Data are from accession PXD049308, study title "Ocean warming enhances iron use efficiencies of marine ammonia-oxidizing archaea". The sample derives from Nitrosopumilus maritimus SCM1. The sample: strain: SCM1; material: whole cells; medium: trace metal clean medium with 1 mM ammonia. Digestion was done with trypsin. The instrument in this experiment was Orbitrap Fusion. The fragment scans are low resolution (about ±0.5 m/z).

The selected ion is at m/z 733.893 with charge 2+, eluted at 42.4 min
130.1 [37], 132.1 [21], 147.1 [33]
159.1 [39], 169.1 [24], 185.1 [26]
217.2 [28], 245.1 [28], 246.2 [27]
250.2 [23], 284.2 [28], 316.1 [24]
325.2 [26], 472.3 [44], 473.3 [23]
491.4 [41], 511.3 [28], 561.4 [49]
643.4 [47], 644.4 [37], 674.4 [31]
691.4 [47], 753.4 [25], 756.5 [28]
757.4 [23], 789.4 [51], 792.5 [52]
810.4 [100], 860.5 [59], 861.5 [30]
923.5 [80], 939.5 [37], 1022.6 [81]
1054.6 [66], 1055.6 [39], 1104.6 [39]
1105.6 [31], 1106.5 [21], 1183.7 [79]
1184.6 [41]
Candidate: LGIEDFTSIGSSLK (almost certain, 99%)
Modifications: none
Molecular formula: C65H107N15O23
Theoretical neutral mass: 1465.7664 Da
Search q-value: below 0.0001
Neutral mass: 1465.771 Da
Stretches of unproven order: L1-I3, S8-I9, G10-L13
Annotated peaks:
130.1 [37] ?, 132.1 [21] ?, 147.1 [33] y1+
159.1 [39] ?, 169.1 [24] ?, 185.1 [26] ?
217.2 [28] ?, 245.1 [28] ?, 246.2 [27] ?
250.2 [23] ?, 284.2 [28] b3+, 316.1 [24] ?
325.2 [26] ?, 472.3 [44] ?, 473.3 [23] ?
491.4 [41] y5+, 511.3 [28] b5-NH3+, 561.4 [49] ?
643.4 [47] ?, 644.4 [37] ?, 674.4 [31] ?
691.4 [47] y7+, 753.4 [25] ?, 756.5 [28] ?
757.4 [23] ?, 789.4 [51] ?, 792.5 [52] y8+
810.4 [100] ?, 860.5 [59] ?, 861.5 [30] ?
923.5 [80] ?, 939.5 [37] y9+, 1022.6 [81] ?
1054.6 [66] y10+, 1055.6 [39] y10+ iso1, 1104.6 [39] ?
1105.6 [31] ?, 1106.5 [21] ?, 1183.7 [79] y11+
1184.6 [41] y11+ iso1